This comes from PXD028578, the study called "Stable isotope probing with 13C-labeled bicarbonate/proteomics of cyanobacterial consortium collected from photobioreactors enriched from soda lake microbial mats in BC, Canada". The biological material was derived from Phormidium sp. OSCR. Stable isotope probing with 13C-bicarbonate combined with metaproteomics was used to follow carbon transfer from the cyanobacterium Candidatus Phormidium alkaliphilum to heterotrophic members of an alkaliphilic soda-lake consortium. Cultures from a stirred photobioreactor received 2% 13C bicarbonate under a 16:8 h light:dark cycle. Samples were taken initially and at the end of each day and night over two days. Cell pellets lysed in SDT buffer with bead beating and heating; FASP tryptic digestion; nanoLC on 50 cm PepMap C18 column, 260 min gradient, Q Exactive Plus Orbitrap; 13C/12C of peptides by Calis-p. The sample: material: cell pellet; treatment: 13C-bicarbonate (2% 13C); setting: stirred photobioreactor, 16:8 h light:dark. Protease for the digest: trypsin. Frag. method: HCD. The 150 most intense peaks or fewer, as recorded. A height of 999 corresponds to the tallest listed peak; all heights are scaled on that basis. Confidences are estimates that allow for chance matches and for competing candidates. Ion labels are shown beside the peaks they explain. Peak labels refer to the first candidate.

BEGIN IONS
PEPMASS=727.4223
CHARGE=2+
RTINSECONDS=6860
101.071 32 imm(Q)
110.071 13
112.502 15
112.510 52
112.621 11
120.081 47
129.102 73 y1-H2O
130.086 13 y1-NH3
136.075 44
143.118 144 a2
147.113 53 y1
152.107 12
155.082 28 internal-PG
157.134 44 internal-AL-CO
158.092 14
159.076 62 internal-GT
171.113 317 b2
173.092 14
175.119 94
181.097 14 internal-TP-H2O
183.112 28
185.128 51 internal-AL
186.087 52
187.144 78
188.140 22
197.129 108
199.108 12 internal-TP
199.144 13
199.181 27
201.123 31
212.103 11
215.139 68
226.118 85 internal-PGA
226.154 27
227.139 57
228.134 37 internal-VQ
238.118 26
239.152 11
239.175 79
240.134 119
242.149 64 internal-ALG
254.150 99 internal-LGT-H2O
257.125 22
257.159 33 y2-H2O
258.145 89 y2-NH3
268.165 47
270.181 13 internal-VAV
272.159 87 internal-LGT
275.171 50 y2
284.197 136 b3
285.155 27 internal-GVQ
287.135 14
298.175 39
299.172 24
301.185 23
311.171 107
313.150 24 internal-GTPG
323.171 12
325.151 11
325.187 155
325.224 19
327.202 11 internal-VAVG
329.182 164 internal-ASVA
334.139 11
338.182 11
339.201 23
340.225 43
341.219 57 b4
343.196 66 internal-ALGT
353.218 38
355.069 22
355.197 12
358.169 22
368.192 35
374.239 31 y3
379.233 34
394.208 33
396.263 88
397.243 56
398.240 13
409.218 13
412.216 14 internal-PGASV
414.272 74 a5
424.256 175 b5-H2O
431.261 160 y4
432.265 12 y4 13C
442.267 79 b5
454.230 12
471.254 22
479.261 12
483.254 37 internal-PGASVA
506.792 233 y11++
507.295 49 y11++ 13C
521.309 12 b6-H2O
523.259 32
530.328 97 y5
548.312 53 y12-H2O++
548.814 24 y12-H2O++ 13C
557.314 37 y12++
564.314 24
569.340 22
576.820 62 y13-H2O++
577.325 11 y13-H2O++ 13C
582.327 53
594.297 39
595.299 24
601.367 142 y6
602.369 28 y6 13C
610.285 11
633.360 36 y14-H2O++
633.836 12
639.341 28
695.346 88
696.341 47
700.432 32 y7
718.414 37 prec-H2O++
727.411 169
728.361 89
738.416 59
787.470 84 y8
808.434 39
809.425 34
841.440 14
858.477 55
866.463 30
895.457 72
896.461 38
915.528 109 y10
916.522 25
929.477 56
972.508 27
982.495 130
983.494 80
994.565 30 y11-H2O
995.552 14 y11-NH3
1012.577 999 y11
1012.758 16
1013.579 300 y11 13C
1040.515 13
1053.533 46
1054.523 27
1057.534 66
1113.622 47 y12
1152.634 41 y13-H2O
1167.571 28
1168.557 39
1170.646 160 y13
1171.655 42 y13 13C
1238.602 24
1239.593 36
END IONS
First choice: VALGTPGASVAVGVQK (confident, 99%)
Mods: none | Formula: C64H112N18O20 | Calculated mass: 1452.8300 Da | Mass error: +0.0 ppm | Intensity explained: 59% | Cleavages seen: 13 of 15 | Observed mass: 1452.830 Da | Specificity: one end was not made by the enzyme